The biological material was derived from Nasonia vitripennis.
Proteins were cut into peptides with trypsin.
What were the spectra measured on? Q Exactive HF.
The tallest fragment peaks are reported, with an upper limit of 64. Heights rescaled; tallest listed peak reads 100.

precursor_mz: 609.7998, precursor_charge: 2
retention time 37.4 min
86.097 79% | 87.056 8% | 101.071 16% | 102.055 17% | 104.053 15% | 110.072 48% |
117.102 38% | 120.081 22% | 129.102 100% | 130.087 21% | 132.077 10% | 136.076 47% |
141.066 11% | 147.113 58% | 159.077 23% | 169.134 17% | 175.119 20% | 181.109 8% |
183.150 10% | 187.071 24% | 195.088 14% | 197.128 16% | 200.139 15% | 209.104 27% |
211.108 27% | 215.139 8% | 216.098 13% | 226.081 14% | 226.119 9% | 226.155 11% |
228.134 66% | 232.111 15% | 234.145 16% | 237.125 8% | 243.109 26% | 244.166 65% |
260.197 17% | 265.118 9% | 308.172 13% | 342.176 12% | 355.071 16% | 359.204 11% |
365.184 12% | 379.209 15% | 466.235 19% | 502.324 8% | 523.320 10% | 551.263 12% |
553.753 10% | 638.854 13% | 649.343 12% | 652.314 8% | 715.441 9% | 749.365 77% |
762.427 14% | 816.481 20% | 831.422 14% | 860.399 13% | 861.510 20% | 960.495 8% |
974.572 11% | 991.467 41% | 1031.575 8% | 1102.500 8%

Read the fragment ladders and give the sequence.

The precursor appears at m/z 609.7998 with charge 2+; its neutral mass is 1217.585 Da.

y ladder as read from the C-terminus, with water plus a proton (19.018) as the base:
y1 147.113: +128.095 = K
y2 234.145: +87.032 = S
y3 365.184: +131.039 = M
y4 466.235: +101.051 = T
y5 652.314: +186.079 = W
y6 749.365: +97.051 = P
y8 991.467: +242.102 = tentatively N + Q, order unknown
Interval from the last y ion to the full peptide (MH+): 227.13 = tentatively A + R, or L/I + N, or Q + V, order unknown

b series (read from the N-terminus; start 1.007, a proton):
b2 228.134: +227.127 = tentatively A + R, or L/I + N, or Q + V, order unknown
b3 342.176: +114.042 = N

From b 342.176, y 749.365 and the neutral mass: 128.06 = Q

Reading, N- to C-terminus: <gap 227.127>NQPWTMSK (unresolved stretches are given as masses).

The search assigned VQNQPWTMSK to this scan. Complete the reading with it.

Gap 227.127 -> VQ (227.127)
The peptide's calculated mass is 1217.586 Da.

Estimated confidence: 99%
Assignments: 147.113 -> y1; 234.145 -> y2; 365.184 -> y3; 466.235 -> y4; 652.314 -> y5; 749.365 -> y6; 991.467 -> y8; 228.134 -> b2; 342.176 -> b3; 129.102 -> y1-H2O; 130.087 -> y1-NH3; 860.399 -> y7-NH3; 1102.500 -> y9-NH3; 551.263 -> y9-H2O^2+; 211.108 -> b2-NH3; 200.139 -> a2; 87.056 -> Imm-N; 101.071 -> Imm-Q; 104.053 -> Imm-M